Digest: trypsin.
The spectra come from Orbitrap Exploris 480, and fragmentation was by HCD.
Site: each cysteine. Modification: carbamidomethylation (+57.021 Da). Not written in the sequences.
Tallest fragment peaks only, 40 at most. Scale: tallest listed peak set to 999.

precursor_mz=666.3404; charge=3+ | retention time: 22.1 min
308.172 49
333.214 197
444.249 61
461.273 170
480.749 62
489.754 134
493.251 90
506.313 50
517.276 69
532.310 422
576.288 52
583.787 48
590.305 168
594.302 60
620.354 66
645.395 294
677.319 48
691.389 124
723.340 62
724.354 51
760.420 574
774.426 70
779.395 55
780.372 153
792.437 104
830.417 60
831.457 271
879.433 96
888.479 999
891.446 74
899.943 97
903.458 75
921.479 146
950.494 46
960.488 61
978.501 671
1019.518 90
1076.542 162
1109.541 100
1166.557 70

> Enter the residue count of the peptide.
Number of residues: 20.

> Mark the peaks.
y3 +SVK 333.214, y4 +Q 461.273, y5 +A 532.310, y6 +L 645.395, y7 +D 760.420, y8 +A 831.457, y9 +G 888.479, y10 +M 1019.518, y11 +G 1076.542, y18^2 899.943, b5 506.313, b6 +N 620.354, b7 +A 691.389, b8 +T 792.437, b9 +E 921.479, b10 +G 978.501, b10^2 489.754, b11 +M 1109.541, b12 +G 1166.557, b12^2 583.787, y4-17 444.249, b8-18 774.426, b10-18 960.488, b10-18^2 480.749, b15-18^2 724.354, int GIH 308.172

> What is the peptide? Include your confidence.
VVGIHNATEGMGADLAQSVK
ID confidence: 0.99
Next best: none in contention

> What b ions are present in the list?
b5, b6, b7, b8, b9, b10, b11 and b12.

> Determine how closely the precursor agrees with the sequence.
Calculated m/z 666.3422 implies an error of -2.7 ppm.